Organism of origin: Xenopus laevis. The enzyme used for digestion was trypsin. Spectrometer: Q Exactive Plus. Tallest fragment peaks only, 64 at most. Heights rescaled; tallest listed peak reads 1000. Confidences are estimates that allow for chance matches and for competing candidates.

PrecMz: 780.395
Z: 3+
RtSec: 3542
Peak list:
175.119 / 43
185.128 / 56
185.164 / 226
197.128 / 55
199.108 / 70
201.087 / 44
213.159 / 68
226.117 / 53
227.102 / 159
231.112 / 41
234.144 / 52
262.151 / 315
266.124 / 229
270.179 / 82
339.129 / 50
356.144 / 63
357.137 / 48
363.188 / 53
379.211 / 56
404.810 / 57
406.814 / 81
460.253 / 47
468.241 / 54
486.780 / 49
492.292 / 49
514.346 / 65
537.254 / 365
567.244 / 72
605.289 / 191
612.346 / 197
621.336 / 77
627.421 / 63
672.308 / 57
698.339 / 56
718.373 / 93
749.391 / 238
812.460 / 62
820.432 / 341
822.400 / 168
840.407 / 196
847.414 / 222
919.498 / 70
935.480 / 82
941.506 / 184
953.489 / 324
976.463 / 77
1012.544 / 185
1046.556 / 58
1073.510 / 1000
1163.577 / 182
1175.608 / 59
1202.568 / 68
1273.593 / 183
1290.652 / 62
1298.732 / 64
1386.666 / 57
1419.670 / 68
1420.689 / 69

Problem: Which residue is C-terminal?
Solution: Lysine, symbol K.

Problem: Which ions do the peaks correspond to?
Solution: 363.188 -> y3 +TDK, 605.289 -> y5 +NQ, 718.373 -> y6 +L, 847.414 -> y7 +E, 976.463 -> y8 +E, 1073.510 -> y9 +P, 537.254 -> y9++, 1202.568 -> y10 +E, 1273.593 -> y11 +A, 1386.666 -> y12 +L, 822.400 -> y15++ +GSI, 213.159 -> b2 +IV, 270.179 -> b3 +G, 840.407 -> b9, 953.489 -> b10 +I, 935.480 -> b10-H2O, 185.164 -> a2, 185.128 -> internal LA, 199.108 -> internal EP-CO, 201.087 -> internal AE, 227.102 -> internal EP, 356.144 -> internal EPE, 357.137 -> internal PDGS

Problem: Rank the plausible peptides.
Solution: IVGVDPDGSILAEPEELNQTDK - very strong, 99%
Likely co-fragmented peptide: HQILEQAVEDYAETVHQLSK (3+, m/z 780.06): 234.144 -> y2, 266.124 -> b2, 379.211 -> b3, 492.292 -> b4, 612.346 -> y5, 621.336 -> b5, 749.391 -> b6, 812.460 -> y7, 820.432 -> b7, 919.498 -> b8, 941.506 -> y8, 1012.544 -> y9, 1175.608 -> y10, 1419.670 -> y12